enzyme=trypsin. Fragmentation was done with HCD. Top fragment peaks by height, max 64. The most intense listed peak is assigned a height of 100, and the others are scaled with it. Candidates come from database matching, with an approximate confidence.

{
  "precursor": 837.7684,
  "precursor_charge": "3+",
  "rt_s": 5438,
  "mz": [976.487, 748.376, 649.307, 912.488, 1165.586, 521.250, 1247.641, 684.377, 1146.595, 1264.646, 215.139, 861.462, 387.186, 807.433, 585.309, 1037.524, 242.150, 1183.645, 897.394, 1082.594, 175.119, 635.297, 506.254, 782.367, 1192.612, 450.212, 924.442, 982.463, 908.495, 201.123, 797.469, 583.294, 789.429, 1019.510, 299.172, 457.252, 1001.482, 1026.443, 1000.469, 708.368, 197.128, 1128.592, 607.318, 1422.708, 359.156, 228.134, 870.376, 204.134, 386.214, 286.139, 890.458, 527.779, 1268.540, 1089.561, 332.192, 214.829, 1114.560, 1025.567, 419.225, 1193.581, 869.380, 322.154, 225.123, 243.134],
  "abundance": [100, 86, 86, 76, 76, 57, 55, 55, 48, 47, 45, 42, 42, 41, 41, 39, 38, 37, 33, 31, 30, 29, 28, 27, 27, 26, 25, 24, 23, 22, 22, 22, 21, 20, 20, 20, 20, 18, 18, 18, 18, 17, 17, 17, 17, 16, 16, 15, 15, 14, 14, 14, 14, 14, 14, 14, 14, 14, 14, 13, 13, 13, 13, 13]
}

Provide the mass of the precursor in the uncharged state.
2510.283 Da, calculated as (m/z − 1.00728) × 3.

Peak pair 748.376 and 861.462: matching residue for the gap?
Peak-to-peak difference 113.086; matches leucine or isoleucine (L/I), residue mass 113.084.

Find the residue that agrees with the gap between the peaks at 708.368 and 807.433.
They sit 99.065 apart, and that matches valine (V) (residue mass 99.068).

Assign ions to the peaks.
175.119 -> y1+ +R, 322.154 -> y2+ +M[Oxidation], 450.212 -> y3+ +Q, 521.250 -> y4+ +A, 649.307 -> y5+ +Q, 748.376 -> y6+ +V, 861.462 -> y7+ +L, 976.487 -> y8+ +D, 1089.561 -> y9+ +I, 1146.595 -> y10+ +G, 1247.641 -> y11+ +T, 242.150 -> b2+ +IQ, 607.318 -> b5+ +VEH, 708.368 -> b6+ +T, 807.433 -> b7+ +V, 1037.524 -> b9+ +TE, 1165.586 -> b10+ +Q, 583.294 -> b10++, 1264.646 -> b11+ +V, 1422.708 -> b13+ +TG, 386.214 -> y3-CH4SO+, 457.252 -> y4-CH4SO+, 585.309 -> y5-CH4SO+, 684.377 -> y6-CH4SO+, 912.488 -> y8-CH4SO+, 1025.567 -> y9-CH4SO+, 1082.594 -> y10-CH4SO+, 1128.592 -> y10-H2O+, 1183.645 -> y11-CH4SO+, 225.123 -> b2-NH3+, 789.429 -> b7-H2O+, 1019.510 -> b9-H2O+, 201.123 -> int TV, 228.134 -> int QV, 286.139 -> int GID, 299.172 -> int VQA, 359.156 -> int TEQ, 387.186 -> int TGID

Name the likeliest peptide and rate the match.
IQVEHTVTEQVTGIDLVQAQM[Oxidation]R
Reliability: 99%
Probably mixed in: EIETYHNLLEGGQEDFESSGAGK/3 at m/z 837.38, with 204.134 -> y2+, 243.134 -> b2+, 332.192 -> y4+, 419.225 -> y5+, 506.254 -> y6+, 635.297 -> y7+, 782.367 -> y8+, 897.394 -> y9+, 1000.469 -> b8+, 1026.443 -> y10+, 1268.540 -> y13+